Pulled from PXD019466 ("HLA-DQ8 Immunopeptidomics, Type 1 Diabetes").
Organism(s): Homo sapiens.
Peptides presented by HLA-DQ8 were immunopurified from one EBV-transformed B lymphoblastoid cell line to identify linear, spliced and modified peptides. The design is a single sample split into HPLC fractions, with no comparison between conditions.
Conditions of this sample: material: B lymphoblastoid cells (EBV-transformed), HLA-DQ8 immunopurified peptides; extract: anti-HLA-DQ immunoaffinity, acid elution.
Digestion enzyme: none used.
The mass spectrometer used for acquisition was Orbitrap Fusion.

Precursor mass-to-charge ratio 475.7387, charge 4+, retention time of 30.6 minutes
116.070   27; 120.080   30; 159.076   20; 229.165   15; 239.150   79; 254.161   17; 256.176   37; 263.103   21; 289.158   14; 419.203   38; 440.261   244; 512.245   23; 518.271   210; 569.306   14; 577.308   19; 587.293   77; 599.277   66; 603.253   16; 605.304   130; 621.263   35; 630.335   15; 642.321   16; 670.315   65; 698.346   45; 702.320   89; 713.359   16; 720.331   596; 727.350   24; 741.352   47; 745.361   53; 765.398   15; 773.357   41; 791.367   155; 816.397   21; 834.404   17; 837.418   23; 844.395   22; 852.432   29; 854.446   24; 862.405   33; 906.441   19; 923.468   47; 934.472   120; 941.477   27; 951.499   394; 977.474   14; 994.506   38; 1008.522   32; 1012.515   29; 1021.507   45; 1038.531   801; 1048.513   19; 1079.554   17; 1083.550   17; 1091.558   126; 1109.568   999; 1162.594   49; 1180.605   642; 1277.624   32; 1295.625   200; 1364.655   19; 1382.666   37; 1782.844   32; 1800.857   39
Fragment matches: y1 at 116.070, y4 at 440.261, y5 at 569.306, y6 at 698.346, y7 at 854.446, y8 at 951.499, y9 at 1038.531, y10 at 1109.568, y11 at 1180.605, y12 at 1295.625, y13 at 1382.666, y16 at 1800.857, b2 at 256.176, b4 at 518.271, b5 at 605.304, b6 at 720.331, b7 at 791.367, b8 at 862.405, y7-NH3 at 837.418, y8-NH3 at 934.472, y9-NH3 at 1021.507, y10-H2O at 1091.558, y11-H2O at 1162.594, y12-H2O at 1277.624, y13-H2O at 1364.655, y16-H2O at 1782.844, b2-NH3 at 239.150, b2-NH3 2+ at 120.080, b5-H2O at 587.293, b6-H2O at 702.320, b7-H2O at 773.357, b8-H2O at 844.395, a5 at 577.308, a8 at 834.404, AS internal at 159.076, PR internal at 254.161, FD internal at 263.103, RFD internal at 419.203, PREE internal at 512.245, PREEPR internal at 765.398
Proposed peptide: VRFDSDAASPREEPRAP (99%)
Formula: C80H126N26O28 | Calculated monoisotopic mass: 1898.9235 Da | Precursor mass error: +1.2 ppm | Intensity explained: 89% | Source protein: HLA class I histocompatibility antigen, B alpha chain (HLA-B, P01889) | Position in protein: 58-74 | Precursor neutral mass: 1898.926 Da | Order not shown by the fragments: F3-D4, P14-A16